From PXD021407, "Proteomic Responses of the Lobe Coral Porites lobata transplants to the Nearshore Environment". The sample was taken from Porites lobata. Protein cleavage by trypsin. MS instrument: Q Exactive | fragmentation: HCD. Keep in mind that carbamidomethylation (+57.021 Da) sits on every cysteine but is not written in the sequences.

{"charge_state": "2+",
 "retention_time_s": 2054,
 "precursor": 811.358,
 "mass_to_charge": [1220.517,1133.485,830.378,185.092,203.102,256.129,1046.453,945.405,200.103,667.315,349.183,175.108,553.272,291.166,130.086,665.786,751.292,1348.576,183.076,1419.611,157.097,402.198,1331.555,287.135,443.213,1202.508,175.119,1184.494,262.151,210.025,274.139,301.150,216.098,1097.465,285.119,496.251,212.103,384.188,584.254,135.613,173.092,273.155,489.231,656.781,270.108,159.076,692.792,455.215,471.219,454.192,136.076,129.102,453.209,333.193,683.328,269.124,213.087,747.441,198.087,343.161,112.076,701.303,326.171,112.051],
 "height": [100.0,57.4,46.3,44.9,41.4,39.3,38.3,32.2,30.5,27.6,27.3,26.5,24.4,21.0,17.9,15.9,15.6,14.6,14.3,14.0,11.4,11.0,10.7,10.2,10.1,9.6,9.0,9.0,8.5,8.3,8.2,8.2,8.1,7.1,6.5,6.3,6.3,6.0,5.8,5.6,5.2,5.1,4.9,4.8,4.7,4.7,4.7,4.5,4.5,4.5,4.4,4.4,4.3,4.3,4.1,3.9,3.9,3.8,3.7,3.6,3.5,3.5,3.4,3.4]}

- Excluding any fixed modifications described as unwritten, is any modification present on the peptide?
  No.

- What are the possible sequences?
  TTAQSSTDYNGFSSR (99%)

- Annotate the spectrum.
  imm. Y at 136.076 | int. TA at 173.092 | a2 at 175.108 | y1 at 175.119 | b2-H2O at 185.092 | int. QS-H2O at 198.087 | int. AQ at 200.103 | b2 at 203.102 | int. QS at 216.098 | b3-H2O at 256.129 | y2 at 262.151 | int. AQS-H2O at 269.124 | b3 at 274.139 | int. AQS at 287.135 | int. TAQ at 301.150 | y3 at 349.183 | b4-H2O at 384.188 | b4 at 402.198 | b5-H2O at 471.219 | b5 at 489.231 | y4 at 496.251 | y5 at 553.272 | y12-H2O²⁺ at 665.786 | y6 at 667.315 | y13-H2O²⁺ at 701.303 | y7 at 830.378 | y8 at 945.405 | y9 at 1046.453 | y10 at 1133.485 | y11-H2O at 1202.508 | y11 at 1220.517 | y12-NH3 at 1331.555 | y12 at 1348.576 | y13 at 1419.611

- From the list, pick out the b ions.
  b2, b3, b4 and b5.

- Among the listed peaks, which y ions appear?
  y1, y2, y3, y4, y5, y6, y7, y8, y9, y10, y11, y12 and y13.